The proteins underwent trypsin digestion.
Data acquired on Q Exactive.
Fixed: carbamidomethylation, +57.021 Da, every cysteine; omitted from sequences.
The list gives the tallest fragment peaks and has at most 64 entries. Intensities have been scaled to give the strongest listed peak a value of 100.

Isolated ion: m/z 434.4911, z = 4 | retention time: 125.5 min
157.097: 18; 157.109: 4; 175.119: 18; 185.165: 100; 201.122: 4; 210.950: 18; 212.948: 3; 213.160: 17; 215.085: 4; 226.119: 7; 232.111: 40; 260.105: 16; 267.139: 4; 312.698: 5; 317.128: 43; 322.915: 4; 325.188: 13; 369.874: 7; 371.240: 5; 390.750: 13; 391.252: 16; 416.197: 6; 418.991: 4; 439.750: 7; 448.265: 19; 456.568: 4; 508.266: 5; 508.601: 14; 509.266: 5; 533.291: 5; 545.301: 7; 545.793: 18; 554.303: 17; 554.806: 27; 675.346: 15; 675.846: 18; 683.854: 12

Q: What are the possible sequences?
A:
#1 LVGVCVPDDRPRPVR (99%)

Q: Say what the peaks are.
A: int VG (157.10) | y1-H2O (157.11) | y1 (175.12) | a2 (185.17) | b2 (213.16) | int VC-CO (232.11) | int VC (260.11) | y5++ (312.70) | int GVC (317.13) | y9+++ (369.87) | y3 (371.24) | y6++ (390.75) | int VGVC (416.20) | y7-NH3++ (439.75) | y7++ (448.27) | y13+++ (508.27) | y9-H2O++ (545.30) | y9-NH3++ (545.79) | y9++ (554.30) | y11-NH3++ (675.35) | y11-NH3++ isotope (675.85) | y11++ (683.85)